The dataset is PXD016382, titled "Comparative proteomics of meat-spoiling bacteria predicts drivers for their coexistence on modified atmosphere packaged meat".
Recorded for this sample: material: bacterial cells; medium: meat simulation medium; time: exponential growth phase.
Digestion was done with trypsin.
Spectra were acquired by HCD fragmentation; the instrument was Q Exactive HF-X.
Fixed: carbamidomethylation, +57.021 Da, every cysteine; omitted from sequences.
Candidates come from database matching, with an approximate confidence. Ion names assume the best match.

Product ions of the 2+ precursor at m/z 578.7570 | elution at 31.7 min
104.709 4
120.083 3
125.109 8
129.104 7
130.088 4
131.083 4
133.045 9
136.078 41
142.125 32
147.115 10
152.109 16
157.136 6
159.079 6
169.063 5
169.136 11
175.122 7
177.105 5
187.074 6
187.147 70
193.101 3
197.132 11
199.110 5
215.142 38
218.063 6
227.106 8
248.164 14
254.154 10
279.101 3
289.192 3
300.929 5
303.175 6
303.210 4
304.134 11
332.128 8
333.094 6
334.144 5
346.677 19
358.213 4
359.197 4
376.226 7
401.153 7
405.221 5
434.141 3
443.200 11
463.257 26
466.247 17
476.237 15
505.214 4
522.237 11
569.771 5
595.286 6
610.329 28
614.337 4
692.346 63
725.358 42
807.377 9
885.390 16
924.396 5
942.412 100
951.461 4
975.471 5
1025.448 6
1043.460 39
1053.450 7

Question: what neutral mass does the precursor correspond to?
1155.499 Da, from (m/z − 1.00728) × 2.

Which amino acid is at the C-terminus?
That is arginine (R).

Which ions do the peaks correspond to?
{"y1 +R": 175.122, "y4 +YGA": 466.247, "y5 +E": 595.286, "y6 +P": 692.346, "y6^2": 346.677, "y7 +D": 807.377, "b2 +EG": 187.074, "b2-H2O": 169.063, "b3-H2O": 332.128, "a2": 159.079, "imm. Y": 136.078}

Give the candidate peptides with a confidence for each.
EGYDPEYGAR (prob. 99%)

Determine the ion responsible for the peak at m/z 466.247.
m/z: 466.247 | Ion: y4 | Description: the last 4 residues (YGAR), charge 1+

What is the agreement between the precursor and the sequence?
Expected m/z 578.7489; deviation +14.0 ppm.